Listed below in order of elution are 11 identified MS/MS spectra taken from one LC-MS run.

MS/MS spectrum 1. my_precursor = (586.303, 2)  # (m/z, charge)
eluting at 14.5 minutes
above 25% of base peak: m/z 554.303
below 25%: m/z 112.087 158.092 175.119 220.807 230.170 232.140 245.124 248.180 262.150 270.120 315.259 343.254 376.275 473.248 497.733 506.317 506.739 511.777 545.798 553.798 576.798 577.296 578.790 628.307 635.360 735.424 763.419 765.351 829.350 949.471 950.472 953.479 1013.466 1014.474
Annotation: y1 = 175.119 | y2 = 262.150 | y6 = 829.350 | b1 = 343.254 | b2 = 506.317 | b3 = 635.360 | b4 = 763.419 | y1-NH3 = 158.092 | y2-NH3 = 245.124 | y4-CH4SO = 473.248 | y6-CH4SO = 765.351 | a1 = 315.259 | a4 = 735.424 | parent-CH4SO++ = 554.303 | parent-H2O++ = 577.296 | immonium R-NH3 = 112.087 | cleaved tag = 230.170
Putative IDs:
#1 (+229.16)-IYEQM(+15.99)SR (99%)
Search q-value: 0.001
Measured neutral mass: 1170.591 Da

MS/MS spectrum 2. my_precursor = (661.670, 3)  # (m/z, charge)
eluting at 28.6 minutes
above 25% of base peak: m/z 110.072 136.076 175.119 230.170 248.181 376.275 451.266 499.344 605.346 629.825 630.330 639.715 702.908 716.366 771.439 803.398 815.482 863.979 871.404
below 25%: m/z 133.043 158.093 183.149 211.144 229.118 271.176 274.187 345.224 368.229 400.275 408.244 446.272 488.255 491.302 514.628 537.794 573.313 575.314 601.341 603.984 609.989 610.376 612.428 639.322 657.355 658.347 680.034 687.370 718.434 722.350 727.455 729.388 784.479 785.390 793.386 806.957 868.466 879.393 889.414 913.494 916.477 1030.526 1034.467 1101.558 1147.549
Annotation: y1 = 175.119 | y2 = 274.187 | y3 = 345.224 | y4 = 446.272 | y5 = 575.314 | y6 = 722.350 | y7 = 793.386 | b2 = 400.275 | b3 = 499.344 | b4 = 612.428 | b5 = 727.455 | b6 = 784.479 | y1-NH3 = 158.093 | y6-CH4SO = 658.347 | y7-CH4SO = 729.388 | y8-CH4SO = 889.414 | immonium C(cam) = 133.043 | cleaved tag = 230.170
Putative IDs:
#1 (+229.16)-VAVIN(+0.98)GSGTC(+57.02)AM(+15.99)ETAVR as its M+1 isotope (90%)
Measured neutral mass: 1981.988 Da (M+1 peak)

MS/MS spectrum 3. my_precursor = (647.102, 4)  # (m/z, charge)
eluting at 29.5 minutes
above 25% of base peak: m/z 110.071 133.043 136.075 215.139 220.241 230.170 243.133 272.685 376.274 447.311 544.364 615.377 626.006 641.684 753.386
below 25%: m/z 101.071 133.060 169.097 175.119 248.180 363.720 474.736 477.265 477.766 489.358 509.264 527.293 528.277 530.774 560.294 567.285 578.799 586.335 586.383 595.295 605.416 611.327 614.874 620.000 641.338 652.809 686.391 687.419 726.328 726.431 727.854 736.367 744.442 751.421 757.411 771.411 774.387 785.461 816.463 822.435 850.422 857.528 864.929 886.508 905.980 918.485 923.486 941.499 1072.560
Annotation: y1 = 376.274 | y2 = 447.311 | y3 = 544.364 | y3++ = 272.685 | y8 = 1072.560 | y13++ = 864.929 | b5 = 744.442 | b6 = 857.528 | b11++ = 757.411 | b14++ = 905.980 | b15++ = 941.499 | y8-NH3++ = 528.277 | y12-H2O++ = 774.387 | b5-H2O = 726.431 | b5-H2O++ = 363.720 | immonium Q = 101.071 | immonium H = 110.071 | immonium C(cam) = 133.043 | immonium Y = 136.075 | cleaved tag = 230.170
Putative IDs:
#1 K(+229.16)LDASIYLQDHPAEAC(+57.02)PAK(+229.16) (90%)
#2 (+229.16)-KLDASIYLQDHPAEAC(+57.02)PAK(+229.16) (5%)
Positional isomers that this scan does not fully resolve.
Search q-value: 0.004
Measured neutral mass: 2584.379 Da

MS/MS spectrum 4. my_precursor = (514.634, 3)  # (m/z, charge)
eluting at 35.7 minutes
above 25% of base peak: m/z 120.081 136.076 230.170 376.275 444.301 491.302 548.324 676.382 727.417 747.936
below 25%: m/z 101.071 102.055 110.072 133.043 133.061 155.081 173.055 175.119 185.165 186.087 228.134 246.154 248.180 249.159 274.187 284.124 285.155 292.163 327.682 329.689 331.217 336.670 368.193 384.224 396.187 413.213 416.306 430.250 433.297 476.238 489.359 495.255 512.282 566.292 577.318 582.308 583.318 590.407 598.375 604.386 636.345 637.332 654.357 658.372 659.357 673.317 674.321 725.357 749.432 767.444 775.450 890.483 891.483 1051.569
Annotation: y1 = 376.275 | y2 = 491.302 | y2++ = 246.154 | y3 = 548.324 | y4 = 676.382 | y5 = 775.450 | b2 = 186.087 | b5 = 413.213 | b6 = 512.282 | b7 = 583.318 | b8 = 654.357 | b9 = 767.444 | y4-H2O = 658.372 | y4-NH3 = 659.357 | y4-H2O++ = 329.689 | b5-NH3 = 396.187 | b6-NH3 = 495.255 | b7-NH3 = 566.292 | b8-H2O = 636.345 | b8-NH3 = 637.332 | b9-H2O = 749.432 | a1 = 101.071 | int GD = 173.055 | int VQ = 228.134 | int VQG = 285.155 | cleaved tag = 230.170
Putative IDs:
#1 QGAGVVAAIVQGDK(+229.16) (99%)
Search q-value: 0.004
Measured neutral mass: 1540.880 Da

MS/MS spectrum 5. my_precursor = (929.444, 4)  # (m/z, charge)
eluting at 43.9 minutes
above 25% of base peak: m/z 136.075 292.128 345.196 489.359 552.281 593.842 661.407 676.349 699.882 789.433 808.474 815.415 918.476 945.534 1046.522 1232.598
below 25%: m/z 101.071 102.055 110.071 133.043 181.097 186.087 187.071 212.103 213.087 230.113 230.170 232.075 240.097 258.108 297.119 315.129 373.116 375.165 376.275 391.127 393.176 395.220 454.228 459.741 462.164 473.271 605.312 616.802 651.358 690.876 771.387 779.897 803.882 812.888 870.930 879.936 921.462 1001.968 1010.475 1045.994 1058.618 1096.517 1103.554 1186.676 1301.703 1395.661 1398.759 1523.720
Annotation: y1 = 376.275 | y2 = 489.359 | y4 = 661.407 | y5 = 808.474 | y6 = 945.534 | y6++ = 473.271 | y7 = 1058.618 | y9 = 1186.676 | y9++ = 593.842 | y10 = 1301.703 | y10++ = 651.358 | y11 = 1398.759 | y11++ = 699.882 | y12++ = 779.897 | y13++ = 815.415 | y14++ = 879.936 | y16++ = 1010.475 | y17++ = 1045.994 | y18++ = 1096.517 | b1 = 345.196 | b3 = 605.312 | b4 = 676.349 | b5 = 789.433 | b6 = 918.476 | b8 = 1103.554 | b9 = 1232.598 | b10 = 1395.661 | b11 = 1523.720 | y11-H2O++ = 690.876 | y12-NH3++ = 771.387 | y14-H2O++ = 870.930 | y15-H2O++ = 921.462 | y16-NH3++ = 1001.968 | int QG = 186.087 | int GE = 187.071 | int QT-H2O = 212.103 | int PN(+0.98) = 213.087 | int QT = 230.113 | int AC(+57.02) = 232.075 | int EQ-H2O = 240.097 | int EQ = 258.108 | int YQ = 292.128 | int EQG-H2O = 297.119 | int EQG = 315.129 | int C(+57.02)PN(+0.98) = 373.116 | int YQT-H2O = 375.165 | int C(+57.02)TE = 391.127 | int YQT = 393.176 | int PN(+0.98)GAI = 454.228 | int AC(+57.02)TE = 462.164 | immonium Q = 101.071 | immonium E = 102.055 | immonium H = 110.071 | immonium C(cam) = 133.043 | immonium Y = 136.075 | cleaved tag = 230.170
Putative IDs:
#1 (+229.16)-DPYALEQGEYQTAC(+57.02)TEAC(+57.02)PN(+0.98)GAIHFGDLK(+229.16) (99%)
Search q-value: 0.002
Measured neutral mass: 3713.747 Da

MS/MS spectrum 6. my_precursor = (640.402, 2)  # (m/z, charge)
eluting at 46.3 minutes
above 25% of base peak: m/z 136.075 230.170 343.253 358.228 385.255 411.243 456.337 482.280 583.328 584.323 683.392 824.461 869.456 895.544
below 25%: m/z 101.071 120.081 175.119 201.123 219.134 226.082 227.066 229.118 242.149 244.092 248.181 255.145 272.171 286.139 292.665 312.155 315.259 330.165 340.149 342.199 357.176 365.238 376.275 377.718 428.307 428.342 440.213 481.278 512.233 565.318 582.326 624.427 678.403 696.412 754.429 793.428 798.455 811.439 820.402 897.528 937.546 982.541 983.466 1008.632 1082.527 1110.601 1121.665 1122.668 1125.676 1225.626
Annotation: y1 = 175.119 | y2 = 272.171 | y3 = 385.255 | y8 = 824.461 | y9 = 937.546 | b1 = 343.253 | b2 = 456.337 | b4 = 624.427 | b7 = 895.544 | b8 = 1008.632 | y2-NH3 = 255.145 | a1 = 315.259 | a2 = 428.342 | int GDL = 286.139 | int PAVGD = 440.213 | cleaved tag = 230.170
Putative IDs:
#1 (+229.16)-LLPAVGDLPR (99%)
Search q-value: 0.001
Measured neutral mass: 1278.789 Da

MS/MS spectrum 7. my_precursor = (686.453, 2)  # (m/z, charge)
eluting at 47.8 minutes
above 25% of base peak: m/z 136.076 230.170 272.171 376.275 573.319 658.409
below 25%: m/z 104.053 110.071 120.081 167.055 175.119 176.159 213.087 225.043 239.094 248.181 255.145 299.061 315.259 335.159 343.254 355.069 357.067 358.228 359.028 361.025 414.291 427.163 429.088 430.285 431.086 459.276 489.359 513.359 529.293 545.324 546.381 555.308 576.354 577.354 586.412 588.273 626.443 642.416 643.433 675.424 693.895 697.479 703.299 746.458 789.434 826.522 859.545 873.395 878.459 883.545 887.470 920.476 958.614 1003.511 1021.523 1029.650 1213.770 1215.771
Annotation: y1 = 376.275 | y2 = 489.359 | y3 = 546.381 | y4 = 675.424 | y5 = 746.458 | y6 = 859.545 | y7 = 958.614 | y8 = 1029.650 | b1 = 343.254 | b2 = 414.291 | b3 = 513.359 | b4 = 626.443 | b5 = 697.479 | b6 = 826.522 | b7 = 883.545 | a1 = 315.259 | cleaved tag = 230.170
Putative IDs:
#1 (+229.16)-LAVLAEGIK(+229.16) (99%)
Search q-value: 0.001
Measured neutral mass: 1370.891 Da

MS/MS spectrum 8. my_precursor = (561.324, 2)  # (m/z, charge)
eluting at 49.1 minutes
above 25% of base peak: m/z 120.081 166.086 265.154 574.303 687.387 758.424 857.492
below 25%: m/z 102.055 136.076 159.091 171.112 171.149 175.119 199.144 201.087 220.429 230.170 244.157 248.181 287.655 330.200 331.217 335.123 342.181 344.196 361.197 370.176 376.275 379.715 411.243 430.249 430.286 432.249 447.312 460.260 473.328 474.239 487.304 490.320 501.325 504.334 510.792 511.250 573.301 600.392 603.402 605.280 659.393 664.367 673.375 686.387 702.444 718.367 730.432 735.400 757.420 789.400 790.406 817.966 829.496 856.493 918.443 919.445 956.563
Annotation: y1 = 166.086 | y2 = 265.154 | b1 = 331.217 | b2 = 460.260 | b3 = 574.303 | b4 = 687.387 | b5 = 758.424 | b6 = 857.492 | b7 = 956.563 | a4 = 659.393 | a5 = 730.432 | a6 = 829.496 | int AV = 171.112 | int VV-CO = 171.149 | int VV = 199.144 | immonium E = 102.055 | immonium F = 120.081 | cleaved tag = 230.170
Putative IDs:
#1 (+229.16)-TENIAVVF (99%)
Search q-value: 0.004
Measured neutral mass: 1120.633 Da

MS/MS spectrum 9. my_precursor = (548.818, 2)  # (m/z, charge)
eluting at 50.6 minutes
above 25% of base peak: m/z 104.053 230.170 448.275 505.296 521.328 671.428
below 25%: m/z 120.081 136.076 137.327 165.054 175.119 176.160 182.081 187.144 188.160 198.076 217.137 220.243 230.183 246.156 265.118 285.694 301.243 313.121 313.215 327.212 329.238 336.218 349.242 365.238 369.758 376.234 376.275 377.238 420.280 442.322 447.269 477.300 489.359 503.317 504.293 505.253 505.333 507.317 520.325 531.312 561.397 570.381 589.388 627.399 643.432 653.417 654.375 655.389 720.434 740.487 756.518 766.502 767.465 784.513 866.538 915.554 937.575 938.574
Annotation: y1 = 182.081 | y2 = 313.121 | b1 = 329.238 | b2 = 442.322 | b3 = 570.381 | b4 = 671.428 | b5 = 784.513 | b6 = 915.554 | b4-H2O = 653.417 | b5-H2O = 766.502 | a1 = 301.243 | a4 = 643.432 | a5 = 756.518 | immonium M = 104.053 | immonium Y = 136.076 | cleaved tag = 230.170
Putative IDs:
#1 (+229.16)-VLQTIMY (99%)
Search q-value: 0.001
Measured neutral mass: 1095.621 Da

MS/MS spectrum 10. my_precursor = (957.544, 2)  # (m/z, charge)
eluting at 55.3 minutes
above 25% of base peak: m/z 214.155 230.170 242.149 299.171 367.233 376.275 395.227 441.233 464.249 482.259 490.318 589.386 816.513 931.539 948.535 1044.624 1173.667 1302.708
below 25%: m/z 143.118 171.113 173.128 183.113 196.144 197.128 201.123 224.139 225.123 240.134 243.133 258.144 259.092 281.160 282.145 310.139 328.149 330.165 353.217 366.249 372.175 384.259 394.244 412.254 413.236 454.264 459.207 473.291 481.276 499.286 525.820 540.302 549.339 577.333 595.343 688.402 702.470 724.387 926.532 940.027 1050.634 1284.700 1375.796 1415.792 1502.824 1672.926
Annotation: y1 = 376.275 | y2 = 490.318 | y3 = 589.386 | y4 = 702.470 | y5 = 816.513 | y6 = 931.539 | y7 = 1044.624 | y8 = 1173.667 | y9 = 1302.708 | y10 = 1415.792 | y11 = 1502.824 | y13 = 1672.926 | b2 = 242.149 | b3 = 299.171 | b4 = 412.254 | b5 = 499.286 | y2-NH3 = 473.291 | y9-H2O = 1284.700 | b2-H2O = 224.139 | b2-NH3 = 225.123 | b3-H2O = 281.160 | b3-NH3 = 282.145 | b4-H2O = 394.244 | b4-NH3 = 395.227 | b5-H2O = 481.276 | b5-NH3 = 482.259 | b6-NH3 = 595.343 | b7-NH3 = 724.387 | a2 = 214.155 | a4 = 384.259 | parent-H2O++ = 948.535 | int LG-CO = 143.118 | int LG = 171.113 | int LS-CO = 173.128 | int LS-H2O = 183.113 | int LS = 201.123 | int GLS-H2O = 240.134 | int LE = 243.133 | int GLS = 258.144 | int EE = 259.092 | int SLE = 330.165 | int LEE = 372.175 | int SLEE = 459.207 | cleaved tag = 230.170
Putative IDs:
#1 QLGLSLEELDNLVNK(+229.16) (99%)
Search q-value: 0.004
Measured neutral mass: 1913.073 Da

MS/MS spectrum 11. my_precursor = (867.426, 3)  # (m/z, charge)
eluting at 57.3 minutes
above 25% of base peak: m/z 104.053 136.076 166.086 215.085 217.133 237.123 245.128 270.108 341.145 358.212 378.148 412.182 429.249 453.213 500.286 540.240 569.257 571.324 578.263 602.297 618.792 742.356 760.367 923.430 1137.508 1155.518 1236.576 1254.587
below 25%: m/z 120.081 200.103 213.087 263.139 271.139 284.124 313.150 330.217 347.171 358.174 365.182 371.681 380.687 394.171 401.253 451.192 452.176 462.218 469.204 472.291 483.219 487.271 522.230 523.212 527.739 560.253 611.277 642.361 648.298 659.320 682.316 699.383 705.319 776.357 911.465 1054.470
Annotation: y1 = 166.086 | y2 = 237.123 | y3 = 365.182 | y6 = 648.298 | y7 = 705.319 | y8 = 776.357 | b3 = 487.271 | b4 = 602.297 | b5 = 659.320 | b6 = 760.367 | b7 = 923.430 | b8 = 1054.470 | b9 = 1155.518 | b10 = 1254.587 | y3-H2O = 347.171 | b6-H2O = 742.356 | b9-H2O = 1137.508 | b10-H2O = 1236.576 | int AQ = 200.103 | int PD = 213.087 | int PF-CO = 217.133 | int PF = 245.128 | int GPD = 270.108 | int AQA = 271.139 | int PDA = 284.124 | int AGPD = 341.145 | int PFL = 358.212 | int PDAQ = 412.182 | int PFLA = 429.249 | int PDAQA = 483.219 | int PFLAA = 500.286 | int PFLAAA = 571.324 | immonium M = 104.053 | immonium F = 120.081 | immonium Y = 136.076
Putative IDs:
#1 (+229.16)-DAADGTYMTVPFLAAAAGPDAQAF (99%)
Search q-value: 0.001
Measured neutral mass: 2599.256 Da

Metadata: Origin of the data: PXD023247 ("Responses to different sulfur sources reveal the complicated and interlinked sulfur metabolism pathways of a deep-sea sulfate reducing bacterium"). The sample was taken from Oceanidesulfovibrio marinus. Conditions of this sample: run type: fraction series; strain: CS1; material: cells. The sample was digested using trypsin. MS/MS on Q Exactive Plus, fragmentation by HCD.